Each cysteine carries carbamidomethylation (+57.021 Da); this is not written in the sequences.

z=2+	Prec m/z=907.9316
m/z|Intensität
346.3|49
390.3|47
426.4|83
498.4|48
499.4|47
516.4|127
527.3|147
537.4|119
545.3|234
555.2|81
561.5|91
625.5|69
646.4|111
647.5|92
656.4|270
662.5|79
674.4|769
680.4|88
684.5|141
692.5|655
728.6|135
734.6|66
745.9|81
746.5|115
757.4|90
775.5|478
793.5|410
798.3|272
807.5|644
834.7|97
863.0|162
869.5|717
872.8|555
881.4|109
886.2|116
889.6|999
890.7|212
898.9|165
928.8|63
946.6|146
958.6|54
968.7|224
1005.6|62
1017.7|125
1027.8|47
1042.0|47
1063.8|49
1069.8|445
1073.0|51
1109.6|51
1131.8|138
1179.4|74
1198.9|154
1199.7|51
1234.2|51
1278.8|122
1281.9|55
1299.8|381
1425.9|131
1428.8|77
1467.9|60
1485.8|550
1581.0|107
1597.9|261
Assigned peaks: 390.3 is y4, 537.4 is y5, 684.5 is y6, 798.3 is y7, 869.5 is y8, 968.7 is y9, 1069.8 is y10, 1198.9 is y11, 1299.8 is y12, 1428.8 is y13, 1485.8 is y14, 807.5 is y15 2+, 516.4 is b5, 746.5 is b7, 946.6 is b9, 1017.7 is b10, 1131.8 is b11, 1278.8 is b12, 1425.9 is b13, 1597.9 is b15, 426.4 is y8-H2O 2+, 1281.9 is y12-H2O, 1467.9 is y14-H2O, 734.6 is y14-H2O 2+, 498.4 is b5-H2O, 728.6 is b7-H2O, 928.8 is b9-H2O, 1581.0 is b15-NH3, 898.9 is p-H2O 2+, 1199.7 is y11 13C
Best hit: SNKGETETVANFFGDAK
Chance of being right: 99%
Alternatives: -
Modifications: none | Monoisotopic mass: 1813.8483 Da | Mass error: +0.2 ppm | Share of listed intensity explained: 47% | Protein's organism: Staphylococcus aureus | Residues whose order the peaks leave open: S1-N2, G14-D15, A16-K17

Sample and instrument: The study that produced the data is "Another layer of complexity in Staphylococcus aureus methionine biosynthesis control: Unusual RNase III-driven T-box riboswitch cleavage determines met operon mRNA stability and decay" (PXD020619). Origin (species): Staphylococcus aureus subsp. aureus str. Newman. Conditions of this sample: strain: Newman; material: cells; medium: chemically defined medium without methionine; treatment: methionine addition after methionine deprivation; dose: 10 mM methionine. Digestion enzyme: trypsin. Fragment masses are of low resolution, good to about 0.5 m/z.